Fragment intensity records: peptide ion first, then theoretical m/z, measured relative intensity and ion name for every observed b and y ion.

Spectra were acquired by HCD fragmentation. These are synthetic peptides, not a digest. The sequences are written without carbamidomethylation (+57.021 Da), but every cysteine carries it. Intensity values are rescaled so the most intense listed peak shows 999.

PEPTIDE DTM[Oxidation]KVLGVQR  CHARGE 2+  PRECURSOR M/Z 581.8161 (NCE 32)
```text
#1 [946.550,40] [y8]
#2 [799.515,410] [y7]
#3 [704.365,50] [b6]
#4 [671.420,839] [y6]
#5 [591.281,130] [b5]
#6 [572.352,999] [y5]
#7 [524.303,160] [y9++]
#8 [492.212,50] [b4]
#9 [473.779,170] [y8++]
#10 [459.267,480] [y4]
#11 [402.246,40] [y3]
#12 [400.261,100] [y7++]
#13 [364.117,100] [b3]
#14 [303.178,70] [y2]
#15 [217.082,60] [b2]
#16 [175.119,120] [y1]
```

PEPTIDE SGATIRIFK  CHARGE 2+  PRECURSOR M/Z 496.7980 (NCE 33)
```text
#1 [905.557,260] [y8]
#2 [848.535,480] [y7]
#3 [846.483,370] [b8]
#4 [777.498,999] [y6]
#5 [699.415,290] [b7]
#6 [676.450,579] [y5]
#7 [586.331,390] [b6]
#8 [563.366,270] [y4]
#9 [453.282,430] [y8++]
#10 [430.230,30] [b5]
#11 [424.771,360] [y7++]
#12 [407.265,70] [y3]
#13 [389.253,270] [y6++]
#14 [317.146,110] [b4]
#15 [294.181,290] [y2]
#16 [293.669,130] [b6++]
#17 [216.098,280] [b3]
#18 [147.113,589] [y1]
#19 [145.061,719] [b2]
```

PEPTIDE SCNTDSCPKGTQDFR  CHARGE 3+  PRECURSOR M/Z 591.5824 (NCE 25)
```text
#1 [948.490,20] [y8]
#2 [843.354,10] [y14++]
#3 [763.339,999] [y13++]
#4 [726.280,30] [b13++]
#5 [723.342,20] [y6]
#6 [706.317,270] [y12++]
#7 [655.793,150] [y11++]
#8 [598.280,150] [y10++]
#9 [578.188,20] [b5]
#10 [565.273,10] [y4]
#11 [554.764,30] [y9++]
#12 [474.749,40] [y8++]
#13 [463.161,20] [b4]
#14 [362.113,20] [b3]
#15 [322.187,220] [y2]
#16 [248.070,330] [b2]
```

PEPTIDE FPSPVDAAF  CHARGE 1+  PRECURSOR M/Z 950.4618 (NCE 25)
```text
#1 [803.393,300] [y8]
#2 [785.383,999] [b8]
#3 [714.346,529] [b7]
#4 [706.341,190] [y7]
#5 [643.309,589] [b6]
#6 [619.309,879] [y6]
#7 [528.282,370] [b5]
#8 [429.213,40] [b4]
#9 [332.160,100] [b3]
#10 [245.128,80] [b2]
```

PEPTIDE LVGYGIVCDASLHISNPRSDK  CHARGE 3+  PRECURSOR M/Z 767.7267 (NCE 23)
```text
#1 [1094.544,37] [y20++]
#2 [1045.010,999] [y19++]
#3 [1016.499,92] [y18++]
#4 [934.968,518] [y17++]
#5 [916.485,37] [y8]
#6 [906.457,111] [y16++]
#7 [850.427,351] [b16++]
#8 [849.915,481] [y15++]
#9 [803.401,55] [y7]
#10 [800.381,166] [y14++]
#11 [720.365,37] [y13++]
#12 [662.852,37] [y12++]
#13 [603.350,55] [b6]
#14 [490.266,55] [b5]
#15 [433.245,37] [b4]
#16 [270.181,111] [b3]
#17 [213.160,278] [b2]
```

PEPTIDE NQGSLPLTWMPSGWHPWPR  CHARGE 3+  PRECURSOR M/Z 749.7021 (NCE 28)
```text
#1 [1537.716,10] [y12]
#2 [1436.668,50] [y11]
#3 [1250.589,120] [y10]
#4 [1119.548,609] [y9]
#5 [1022.495,40] [y8]
#6 [1002.999,440] [y17++]
#7 [997.510,10] [b9]
#8 [974.488,60] [y16++]
#9 [935.464,30] [y7]
#10 [930.972,130] [y15++]
#11 [878.442,10] [y6]
#12 [874.430,999] [y14++]
#13 [825.904,30] [y13++]
#14 [811.431,50] [b8]
#15 [769.362,140] [y12++]
#16 [718.838,70] [y11++]
#17 [692.363,90] [y5]
#18 [625.798,110] [y10++]
#19 [560.278,270] [y9++]
#20 [555.304,270] [y4]
#21 [500.246,60] [b5]
#22 [387.162,130] [b4]
#23 [300.130,80] [b3]
#24 [272.172,60] [y2]
#25 [243.109,410] [b2]
#26 [175.119,20] [y1]
```

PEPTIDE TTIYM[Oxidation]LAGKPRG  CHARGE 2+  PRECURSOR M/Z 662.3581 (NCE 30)
```text
#1 [1121.614,360] [y10]
#2 [1008.530,999] [y9]
#3 [845.466,729] [y8]
#4 [698.431,979] [y7]
#5 [585.347,969] [y6]
#6 [561.310,519] [y10++]
#7 [514.310,909] [y5]
#8 [504.768,869] [y9++]
#9 [457.288,240] [y4]
#10 [329.193,839] [y3]
#11 [316.187,400] [b3]
#12 [203.103,559] [b2]
```

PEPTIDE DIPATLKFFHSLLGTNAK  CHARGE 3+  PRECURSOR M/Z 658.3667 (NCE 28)
```text
#1 [1234.658,46] [y11]
#2 [1087.589,46] [y10]
#3 [940.521,46] [y9]
#4 [872.991,999] [y16++]
#5 [824.464,163] [y15++]
#6 [803.462,139] [y8]
#7 [788.946,209] [y14++]
#8 [738.422,93] [y13++]
#9 [716.430,70] [y7]
#10 [681.880,70] [y12++]
#11 [603.346,116] [y6]
#12 [490.262,139] [y5]
#13 [470.764,46] [y9++]
#14 [229.118,209] [b2]
#15 [147.113,46] [y1]
```

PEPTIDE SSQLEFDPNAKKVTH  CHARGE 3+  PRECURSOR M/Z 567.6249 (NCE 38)
```text
#1 [1156.611,20] [y10]
#2 [1009.543,30] [y9]
#3 [894.516,210] [y8]
#4 [797.463,70] [y7]
#5 [699.872,40] [y12++]
#6 [683.420,100] [y6]
#7 [643.330,90] [y11++]
#8 [612.383,90] [y5]
#9 [578.809,90] [y10++]
#10 [505.275,110] [y9++]
#11 [484.288,140] [y4]
#12 [447.761,999] [y8++]
#13 [416.214,40] [b4]
#14 [399.235,80] [y7++]
#15 [356.193,80] [y3]
#16 [342.214,20] [y6++]
#17 [303.130,110] [b3]
#18 [257.124,250] [y2]
#19 [175.071,120] [b2]
#20 [156.077,609] [y1]
#21 [129.066,140] [y2++]
```

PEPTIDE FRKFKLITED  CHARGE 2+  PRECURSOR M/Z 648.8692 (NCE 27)
```text
#1 [1034.651,35] [b8]
#2 [993.562,35] [y8]
#3 [933.603,386] [b7]
#4 [820.519,158] [b6]
#5 [707.435,140] [b5]
#6 [590.303,35] [y5]
#7 [582.350,999] [b9++]
#8 [579.340,35] [b4]
#9 [517.829,561] [b8++]
#10 [477.219,53] [y4]
#11 [467.305,350] [b7++]
#12 [432.272,18] [b3]
#13 [410.763,53] [b6++]
#14 [364.135,315] [y3]
#15 [304.177,53] [b2]
#16 [263.087,70] [y2]
#17 [134.045,18] [y1]
```

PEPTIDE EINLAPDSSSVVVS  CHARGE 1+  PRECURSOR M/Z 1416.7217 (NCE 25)
```text
#1 [1311.679,200] [b13]
#2 [1212.611,300] [b12]
#3 [1174.595,40] [y12]
#4 [1113.542,210] [b11]
#5 [1060.552,30] [y11]
#6 [1014.474,60] [b10]
#7 [947.468,170] [y10]
#8 [927.442,100] [b9]
#9 [876.431,999] [y9]
#10 [840.410,90] [b8]
#11 [753.378,130] [b7]
#12 [638.351,30] [b6]
#13 [541.298,390] [b5]
#14 [470.261,140] [b4]
#15 [357.177,80] [b3]
```

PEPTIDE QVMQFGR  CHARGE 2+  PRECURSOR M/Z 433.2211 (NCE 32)
```text
#1 [737.376,100] [y6]
#2 [638.308,999] [y5]
#3 [507.267,410] [y4]
#4 [379.209,450] [y3]
#5 [359.175,40] [b3]
#6 [319.658,20] [y5++]
#7 [232.140,200] [y2]
#8 [228.134,50] [b2]
#9 [175.119,120] [y1]
```

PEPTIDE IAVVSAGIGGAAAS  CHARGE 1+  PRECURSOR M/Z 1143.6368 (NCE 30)
```text
#1 [967.557,80] [b12]
#2 [896.520,190] [b11]
#3 [825.483,260] [b10]
#4 [768.461,170] [b9]
#5 [761.379,100] [y10]
#6 [711.440,330] [b8]
#7 [674.347,150] [y9]
#8 [603.310,170] [y8]
#9 [598.356,999] [b7]
#10 [546.288,90] [y7]
#11 [541.334,330] [b6]
#12 [433.204,80] [y6]
#13 [383.265,190] [b4]
#14 [284.197,639] [b3]
#15 [185.128,280] [b2]
```